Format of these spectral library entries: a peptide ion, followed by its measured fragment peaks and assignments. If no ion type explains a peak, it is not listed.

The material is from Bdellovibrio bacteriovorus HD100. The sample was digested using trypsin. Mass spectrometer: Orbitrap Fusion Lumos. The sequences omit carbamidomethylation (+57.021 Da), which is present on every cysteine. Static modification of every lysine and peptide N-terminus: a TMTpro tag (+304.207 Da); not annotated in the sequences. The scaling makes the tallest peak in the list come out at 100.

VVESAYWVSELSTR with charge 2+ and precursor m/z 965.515
305.213 39 cleaved tag; 376.285 46 a1
404.282 100 b1; 476.278 46 y4
503.349 22 b2; 632.386 36 b3
719.422 15 b4; 790.454 32 b5
953.524 63 b6; 956.496 28 precursor-H2O²⁺
977.497 30 y8; 1140.560 22 y9
1211.600 18 y10; 1238.666 20 b8
1298.628 58 y11; 1427.667 48 y12
1526.741 100 y13
Reliability: 0.99

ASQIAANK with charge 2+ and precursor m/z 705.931
305.214 40 cleaved tag; 348.256 16 a1
376.251 64 b1; 451.320 58 y1
463.283 34 b2; 563.347 22 a3
565.362 53 y2; 573.332 13 b3-H2O
591.341 100 b3; 636.400 70 y3
690.411 7 y4-NH3; 696.923 14 precursor-H2O²⁺
697.420 43 precursor-NH3²⁺; 747.465 10 a5
775.462 91 b5; 820.518 33 y5
846.498 48 b6; 948.582 11 y6
960.539 33 b7; 1035.611 48 y7
Reliability: 0.99

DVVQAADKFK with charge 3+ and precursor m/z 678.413
305.214 38 cleaved tag; 420.242 99 b1
451.320 86 y1; 515.850 67 y3²⁺
519.309 100 b2; 598.387 49 y2
608.880 23 y5²⁺; 618.379 62 b3
644.399 34 y6²⁺; 708.427 38 y7²⁺
718.421 31 b8²⁺; 746.438 52 b4
757.964 36 y8²⁺; 791.960 22 b9²⁺
807.493 16 y9²⁺; 817.471 32 b5
888.504 32 b6; 1003.536 60 b7
1145.714 16 y4; 1216.750 19 y5
1287.787 15 y6
Reliability: 0.99